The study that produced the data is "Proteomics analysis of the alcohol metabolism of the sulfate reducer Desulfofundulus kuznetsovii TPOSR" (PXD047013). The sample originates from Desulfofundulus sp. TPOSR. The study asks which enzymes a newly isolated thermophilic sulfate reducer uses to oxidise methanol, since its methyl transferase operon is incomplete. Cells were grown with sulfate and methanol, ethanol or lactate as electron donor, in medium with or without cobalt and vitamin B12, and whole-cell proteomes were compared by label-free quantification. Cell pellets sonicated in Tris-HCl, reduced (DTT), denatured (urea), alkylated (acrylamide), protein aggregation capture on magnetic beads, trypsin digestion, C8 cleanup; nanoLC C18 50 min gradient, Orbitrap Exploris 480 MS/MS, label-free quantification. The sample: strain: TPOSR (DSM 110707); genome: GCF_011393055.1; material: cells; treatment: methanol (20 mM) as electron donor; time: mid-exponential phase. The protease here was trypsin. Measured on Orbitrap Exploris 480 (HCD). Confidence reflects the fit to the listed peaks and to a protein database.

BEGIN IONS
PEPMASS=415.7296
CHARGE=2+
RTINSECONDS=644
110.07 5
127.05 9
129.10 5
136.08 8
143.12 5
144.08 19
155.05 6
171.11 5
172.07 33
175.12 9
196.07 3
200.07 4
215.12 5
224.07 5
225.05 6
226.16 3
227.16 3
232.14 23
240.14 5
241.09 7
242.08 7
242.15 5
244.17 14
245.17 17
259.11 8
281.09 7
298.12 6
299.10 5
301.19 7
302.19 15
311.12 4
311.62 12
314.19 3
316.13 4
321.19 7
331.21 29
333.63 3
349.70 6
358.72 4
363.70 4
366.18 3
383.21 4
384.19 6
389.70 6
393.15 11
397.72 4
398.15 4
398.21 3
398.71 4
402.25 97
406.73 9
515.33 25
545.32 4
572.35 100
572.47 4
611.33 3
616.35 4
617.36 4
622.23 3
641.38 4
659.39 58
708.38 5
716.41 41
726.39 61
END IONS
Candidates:
- NGSGLAVGR - 0.99
Modified residues: none
Calculated mass: 829.4406 Da
Precursor error: +4.9 ppm
Cleavages seen: 8 of 8
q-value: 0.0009
Observed mass: 829.445 Da
Peptide ends: one end was not made by the enzyme
Order taken from the database: none
Peaks accounted for: 143.12 internal GL-CO; 144.08 a2; 155.05 b2-NH3; 171.11 internal GL; 172.07 b2; 175.12 y1; 215.12 y2-NH3; 232.14 y2; 241.09 b3-H2O; 242.08 b3-NH3; 242.15 internal GLA; 259.11 b3; 298.12 b4-H2O; 299.10 b4-NH3; 314.19 y3-NH3; 316.13 b4; 321.19 y7-H2O 2+; 331.21 y3; 349.70 y8-H2O 2+; 402.25 y4; 406.73 parent-H2O 2+; 515.33 y5; 572.35 y6; 641.38 y7-H2O; 659.39 y7; 716.41 y8